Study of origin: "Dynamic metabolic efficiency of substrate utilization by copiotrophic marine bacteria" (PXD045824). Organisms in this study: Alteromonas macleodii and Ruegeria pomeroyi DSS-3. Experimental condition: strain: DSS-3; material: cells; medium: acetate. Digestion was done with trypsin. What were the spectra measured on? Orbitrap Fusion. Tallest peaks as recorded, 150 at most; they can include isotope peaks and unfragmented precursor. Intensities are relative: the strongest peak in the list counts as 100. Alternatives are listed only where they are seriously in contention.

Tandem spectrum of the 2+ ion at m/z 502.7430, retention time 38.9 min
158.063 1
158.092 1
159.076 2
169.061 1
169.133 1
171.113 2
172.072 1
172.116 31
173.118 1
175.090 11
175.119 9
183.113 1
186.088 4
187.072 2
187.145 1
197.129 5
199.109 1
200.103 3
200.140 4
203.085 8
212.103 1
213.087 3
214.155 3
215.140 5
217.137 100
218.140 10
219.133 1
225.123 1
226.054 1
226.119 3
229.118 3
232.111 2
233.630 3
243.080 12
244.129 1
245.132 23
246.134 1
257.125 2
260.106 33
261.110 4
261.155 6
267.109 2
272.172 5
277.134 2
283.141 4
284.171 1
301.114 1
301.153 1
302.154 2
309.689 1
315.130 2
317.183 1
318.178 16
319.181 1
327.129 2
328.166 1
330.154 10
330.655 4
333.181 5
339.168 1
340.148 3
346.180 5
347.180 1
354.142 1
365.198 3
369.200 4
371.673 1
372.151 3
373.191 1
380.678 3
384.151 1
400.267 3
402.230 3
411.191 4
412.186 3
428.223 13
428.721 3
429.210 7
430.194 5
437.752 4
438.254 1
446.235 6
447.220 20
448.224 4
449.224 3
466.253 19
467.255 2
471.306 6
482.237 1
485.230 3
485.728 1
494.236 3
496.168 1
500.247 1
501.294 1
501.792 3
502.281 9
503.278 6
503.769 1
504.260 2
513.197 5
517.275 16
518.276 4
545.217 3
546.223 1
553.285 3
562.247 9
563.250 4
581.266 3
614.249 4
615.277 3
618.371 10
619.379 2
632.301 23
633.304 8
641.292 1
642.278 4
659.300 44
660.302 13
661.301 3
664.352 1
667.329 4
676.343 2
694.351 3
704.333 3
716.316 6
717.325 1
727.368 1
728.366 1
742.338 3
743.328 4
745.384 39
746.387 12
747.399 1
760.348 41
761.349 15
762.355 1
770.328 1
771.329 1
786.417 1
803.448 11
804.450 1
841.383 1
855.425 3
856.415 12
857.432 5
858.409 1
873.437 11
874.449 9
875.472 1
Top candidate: MQIDAQGNK
P(correct): 99%
Formula: C40H69N13O15S
Monoisotopic mass: 1003.4757 Da
Precursor mass error: -4.2 ppm
Backbone bonds with an ion: 7 of 8
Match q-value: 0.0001
Organism: Ruegeria pomeroyi
Neutral mass: 1003.471 Da
Marked peaks: [(232.111, "a(2)+"), (243.080, "b(2)-NH3+"), (244.129, "y(2)-NH3+"), (257.125, "int(AQG)"), (260.106, "b(2)+"), (261.110, "b(2)+ iso1"), (261.155, "y(2)+"), (301.153, "y(3)-NH3+"), (315.130, "int(DAQ)"), (318.178, "y(3)+"), (319.181, "y(3)+ iso1"), (372.151, "int(DAQG)"), (373.191, "b(3)+"), (428.223, "y(8)-H2O++"), (428.721, "y(8)-H2O++ iso1"), (429.210, "y(4)-NH3+"), (446.235, "y(4)+"), (494.236, "p-NH3++"), (500.247, "y(5)-NH3+"), (517.275, "y(5)+"), (518.276, "y(5)+ iso1"), (615.277, "y(6)-NH3+"), (632.301, "y(6)+"), (633.304, "y(6)+ iso1"), (727.368, "y(7)-H2O+"), (728.366, "y(7)-NH3+"), (745.384, "y(7)+"), (746.387, "y(7)+ iso1"), (855.425, "y(8)-H2O+"), (856.415, "y(8)-NH3+"), (873.437, "y(8)+")]
Probable co-eluting peptide: NLHESLM[Oxidation]NSPGHR, charge 3, m/z 503.24; its peaks: y(1)+ 175.119, y(3)+ 369.200, y(4)+ 466.253, y(5)+ 553.285, b(5)+ 581.266, y(6)+ 667.329, b(6)+ 694.351, b(7)+ 841.383